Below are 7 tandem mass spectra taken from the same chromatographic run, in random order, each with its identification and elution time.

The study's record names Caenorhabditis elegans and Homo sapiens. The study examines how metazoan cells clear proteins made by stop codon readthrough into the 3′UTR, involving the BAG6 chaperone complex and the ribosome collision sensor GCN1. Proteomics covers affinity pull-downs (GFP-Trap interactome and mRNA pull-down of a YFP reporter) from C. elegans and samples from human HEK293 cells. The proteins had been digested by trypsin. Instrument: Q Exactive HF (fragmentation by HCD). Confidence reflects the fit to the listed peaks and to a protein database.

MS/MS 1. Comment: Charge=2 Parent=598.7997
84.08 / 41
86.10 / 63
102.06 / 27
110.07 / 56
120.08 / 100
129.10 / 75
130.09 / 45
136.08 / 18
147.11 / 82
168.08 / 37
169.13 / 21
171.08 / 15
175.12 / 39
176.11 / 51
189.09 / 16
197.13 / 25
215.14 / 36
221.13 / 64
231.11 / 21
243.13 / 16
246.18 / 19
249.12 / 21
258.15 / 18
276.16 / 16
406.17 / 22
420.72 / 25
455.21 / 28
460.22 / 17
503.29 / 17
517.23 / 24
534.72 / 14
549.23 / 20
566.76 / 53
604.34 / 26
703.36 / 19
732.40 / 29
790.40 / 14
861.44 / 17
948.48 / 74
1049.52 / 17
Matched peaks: 175.12: y1; 503.29: y4; 604.34: y5; 732.40: y6; 861.44: y7; 948.48: y8; 1049.52: y9; 249.12: b2; 231.11: b2-H2O; 221.13: a2; 86.10: L/I immonium; 102.06: E immonium; 120.08: F immonium
Suggested sequence: FTSEQTNLTR
Confidence in the match: firm
Recorded at 41.2 min

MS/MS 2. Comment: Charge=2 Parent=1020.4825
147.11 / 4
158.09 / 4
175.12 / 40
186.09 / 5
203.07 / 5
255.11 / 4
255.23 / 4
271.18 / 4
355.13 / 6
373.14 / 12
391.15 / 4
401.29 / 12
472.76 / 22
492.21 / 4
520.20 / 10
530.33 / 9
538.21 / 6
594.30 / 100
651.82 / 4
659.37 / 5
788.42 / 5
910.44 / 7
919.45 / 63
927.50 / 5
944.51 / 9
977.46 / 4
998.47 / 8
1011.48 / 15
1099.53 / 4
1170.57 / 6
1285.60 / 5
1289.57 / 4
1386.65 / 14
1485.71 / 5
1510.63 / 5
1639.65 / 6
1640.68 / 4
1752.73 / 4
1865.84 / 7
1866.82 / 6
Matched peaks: 175.12: y1; 401.29: y3; 530.33: y4; 659.37: y5; 788.42: y6; 944.51: y7; 594.30: y10^2+; 651.82: y11^2+; 919.45: y16^2+; 203.07: b2; 391.15: b4; 538.21: b5; 1510.63: b14; 1865.84: b17; 158.09: y1-NH3; 271.18: y2-NH3; 927.50: y7-NH3; 1099.53: y9-NH3; 1170.57: y10-NH3; 1285.60: y11-NH3; 1386.65: y12-NH3; 1485.71: y13-NH3; 910.44: y16-H2O^2+; 373.14: b4-H2O; 520.20: b5-H2O; 1011.48: prec-H2O^2+
Suggested sequence: SDSTFVTDAGDREEELLR
Confidence in the match: firm
Recorded at 103.0 min

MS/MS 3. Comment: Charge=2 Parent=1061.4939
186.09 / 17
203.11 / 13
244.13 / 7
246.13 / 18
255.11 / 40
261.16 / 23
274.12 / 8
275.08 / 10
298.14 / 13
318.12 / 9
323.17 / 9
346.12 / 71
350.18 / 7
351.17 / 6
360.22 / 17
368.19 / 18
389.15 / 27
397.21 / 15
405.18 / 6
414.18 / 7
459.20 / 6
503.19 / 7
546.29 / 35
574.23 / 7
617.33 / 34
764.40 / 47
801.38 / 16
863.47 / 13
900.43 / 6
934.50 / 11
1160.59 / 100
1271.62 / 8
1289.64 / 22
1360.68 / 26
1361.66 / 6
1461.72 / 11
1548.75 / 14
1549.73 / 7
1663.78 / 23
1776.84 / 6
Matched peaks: 261.16: y2; 360.22: y3; 546.29: y5; 617.33: y6; 764.40: y7; 863.47: y8; 934.50: y9; 1160.59: y11; 1289.64: y12; 1360.68: y13; 1461.72: y14; 1548.75: y15; 1663.78: y16; 186.09: b2; 346.12: b3; 459.20: b4; 574.23: b5; 244.13: y2-NH3; 1271.62: y12-H2O; 318.12: a3; 246.13: internal C(cam)I-CO; 274.12: internal C(cam)I; 275.08: internal NC(cam); 298.14: internal AEP; 389.15: internal C(cam)ID; 397.21: internal PEAV; 405.18: internal FAGE; 503.19: internal NC(cam)ID
Suggested sequence: ANC(cam)IDSTAEPEAVFAGEVNK
Confidence in the match: firm
Recorded at 110.4 min

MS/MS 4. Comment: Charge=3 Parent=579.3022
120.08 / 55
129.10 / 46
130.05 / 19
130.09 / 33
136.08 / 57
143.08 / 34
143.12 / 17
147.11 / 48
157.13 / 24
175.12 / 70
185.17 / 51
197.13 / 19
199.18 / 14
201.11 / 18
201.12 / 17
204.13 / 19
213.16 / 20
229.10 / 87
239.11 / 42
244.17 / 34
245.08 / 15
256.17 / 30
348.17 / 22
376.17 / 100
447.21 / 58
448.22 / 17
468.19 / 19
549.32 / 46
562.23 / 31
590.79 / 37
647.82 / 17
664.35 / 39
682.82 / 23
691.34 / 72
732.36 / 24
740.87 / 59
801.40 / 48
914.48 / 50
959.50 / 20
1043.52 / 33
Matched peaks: 175.12: y1; 549.32: y4; 664.35: y5; 801.40: y6; 914.48: y7; 1043.52: y8; 590.79: y9^2+; 647.82: y10^2+; 691.34: y11^2+; 740.87: y12^2+; 143.08: b2; 256.17: b3; 682.82: y11-NH3^2+; 732.36: y12-NH3^2+; 185.17: internal IV-CO; 213.16: internal IV; 468.19: internal SNHE; 120.08: F immonium
Suggested sequence: AAIVSNHELHDFVQR
Confidence in the match: firm
Recorded at 75.1 min

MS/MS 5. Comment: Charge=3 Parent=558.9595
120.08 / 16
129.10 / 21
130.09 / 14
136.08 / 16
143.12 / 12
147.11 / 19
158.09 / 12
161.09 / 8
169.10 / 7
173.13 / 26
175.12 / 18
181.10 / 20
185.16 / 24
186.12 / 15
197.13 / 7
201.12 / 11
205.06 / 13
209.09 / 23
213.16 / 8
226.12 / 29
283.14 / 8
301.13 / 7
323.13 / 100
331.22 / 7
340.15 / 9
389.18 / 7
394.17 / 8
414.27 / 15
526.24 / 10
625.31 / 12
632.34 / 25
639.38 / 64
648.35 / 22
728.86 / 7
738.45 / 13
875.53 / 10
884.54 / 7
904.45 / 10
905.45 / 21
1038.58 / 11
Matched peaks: 147.11: y1; 414.27: y4; 639.38: y6; 738.45: y7; 875.53: y8; 1038.58: y9; 632.34: y11^2+; 129.10: y1-H2O; 130.09: y1-NH3; 209.09: b2-H2O; 323.13: b3-H2O; 394.17: b4-H2O; 169.10: internal AP; 197.13: internal VP; 226.12: internal PQ; 283.14: internal PNA; 301.13: internal YH; 389.18: internal PQY; 526.24: internal PQYH; 625.31: internal PQYHV; 136.08: Y immonium
Suggested sequence: EPNAPQYHVPQGPIK
Confidence in the match: firm
Recorded at 72.2 min

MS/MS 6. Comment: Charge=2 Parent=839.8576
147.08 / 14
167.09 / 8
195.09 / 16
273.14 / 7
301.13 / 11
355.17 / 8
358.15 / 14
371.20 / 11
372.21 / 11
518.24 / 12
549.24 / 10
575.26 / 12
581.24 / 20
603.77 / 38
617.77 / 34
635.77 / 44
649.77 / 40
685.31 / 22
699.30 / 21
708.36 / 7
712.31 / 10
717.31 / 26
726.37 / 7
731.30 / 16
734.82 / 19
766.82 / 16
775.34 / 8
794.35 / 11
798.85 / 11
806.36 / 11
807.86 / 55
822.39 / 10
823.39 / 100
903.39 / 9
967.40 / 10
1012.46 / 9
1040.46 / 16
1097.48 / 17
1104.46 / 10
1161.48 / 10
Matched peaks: 147.08: y1; 518.24: y4; 575.26: y5; 712.31: y6; 967.40: b7; 1104.46: b8; 1161.48: b9; 581.24: b9^2+; 649.77: b10^2+; 731.30: b11^2+; 766.82: b12^2+; 355.17: b3-CH4SO; 775.34: b6-CH4SO; 903.39: b7-CH4SO; 1040.46: b8-CH4SO; 1097.48: b9-CH4SO; 807.86: prec-CH4SO^2+; 358.15: internal GHY
Suggested sequence: M(ox)RDQYEQHGHYAQ
Confidence in the match: firm
Recorded at 14.4 min

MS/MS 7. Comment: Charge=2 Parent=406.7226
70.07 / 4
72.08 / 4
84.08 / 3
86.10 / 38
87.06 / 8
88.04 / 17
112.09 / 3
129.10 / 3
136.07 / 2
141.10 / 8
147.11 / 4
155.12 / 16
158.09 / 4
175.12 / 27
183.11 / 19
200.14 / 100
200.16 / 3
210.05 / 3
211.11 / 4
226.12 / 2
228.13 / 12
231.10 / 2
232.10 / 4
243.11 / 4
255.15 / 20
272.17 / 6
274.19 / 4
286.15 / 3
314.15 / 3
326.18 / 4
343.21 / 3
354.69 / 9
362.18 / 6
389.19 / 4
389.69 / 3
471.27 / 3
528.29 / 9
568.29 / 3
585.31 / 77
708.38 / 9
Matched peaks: 175.12: y1; 272.17: y2; 343.21: y3; 471.27: y5; 528.29: y6; 585.31: y7; 228.13: b2; 158.09: y1-NH3; 255.15: y2-NH3; 326.18: y3-NH3; 568.29: y7-NH3; 211.11: b2-NH3; 87.06: a1; 200.14: a2; 243.11: internal GGGA; 70.07: P immonium; 86.10: L/I immonium; 112.09: R-NH3 immonium
Suggested sequence: NIGGGAAPR
Confidence in the match: firm
Recorded at 18.2 min